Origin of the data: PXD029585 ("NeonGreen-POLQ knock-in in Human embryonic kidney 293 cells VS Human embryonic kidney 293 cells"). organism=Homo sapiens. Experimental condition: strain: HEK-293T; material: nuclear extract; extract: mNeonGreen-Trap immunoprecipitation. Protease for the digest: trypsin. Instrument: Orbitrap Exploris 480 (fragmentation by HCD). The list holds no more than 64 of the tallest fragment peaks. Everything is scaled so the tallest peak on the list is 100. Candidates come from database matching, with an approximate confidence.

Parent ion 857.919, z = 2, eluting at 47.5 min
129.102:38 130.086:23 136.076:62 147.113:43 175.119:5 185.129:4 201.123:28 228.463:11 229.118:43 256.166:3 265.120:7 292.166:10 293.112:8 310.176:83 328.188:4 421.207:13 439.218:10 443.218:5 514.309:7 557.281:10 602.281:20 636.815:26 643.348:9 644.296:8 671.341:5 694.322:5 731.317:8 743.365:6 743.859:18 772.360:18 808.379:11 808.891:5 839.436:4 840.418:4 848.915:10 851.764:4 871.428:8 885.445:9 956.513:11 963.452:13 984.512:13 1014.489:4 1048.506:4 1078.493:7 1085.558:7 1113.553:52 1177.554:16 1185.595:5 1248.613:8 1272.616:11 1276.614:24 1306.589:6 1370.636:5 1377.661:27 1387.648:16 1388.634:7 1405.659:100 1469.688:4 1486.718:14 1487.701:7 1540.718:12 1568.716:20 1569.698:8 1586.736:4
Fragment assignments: 1405.66 [b12+], 310.18 [y2+], 136.08 [Y immonium], 1113.55 [b10+], 229.12 [b2+], 147.11 [y1+], 129.10 [y1-H2O+], 201.12 [a2+], 1377.66 [a12+], 636.82 [y10++], 1276.61 [b11+], 130.09 [y1-NH3+], 602.28 [y4+], 1568.72 [b13+], 743.86 [y12++], 1387.65 [y11+], 1486.72 [y12+], 421.21 [y3-H2O+], 984.51 [b9+], 1540.72 [a13+], 808.38 [y13++], 956.51 [a9+], 1272.62 [y10+], 557.28 [b10++], 439.22 [y3+], 292.17 [y2-H2O+], 848.92 [precursor-H2O++], 1248.61 [a11+], 871.43 [b8+], 293.11 [internal-EY], 731.32 [y5+], 1085.56 [a10+], 1388.63 [b12-NH3+], 265.12 [internal-EY-CO], 743.37 [b7+], 694.32 [y11++], 1185.60 [y9+], 443.22 [b4+], 1370.64 [y11-NH3+], 1469.69 [y12-NH3+], 328.19 [b3+]
Suggested sequence: VEVDSGRQIEYEYK
Est. probability: 99%
Modified residues: none
Formula: C75H115N19O27
Calculated mass: 1713.8210 Da
Matched intensity: 84%
Backbone bonds with an ion: 12 of 13
Protein: Lamin-B1 (LMNB1, P20700)
Location: 228-241
Species: Homo sapiens
Residues whose order the peaks leave open: G6-R7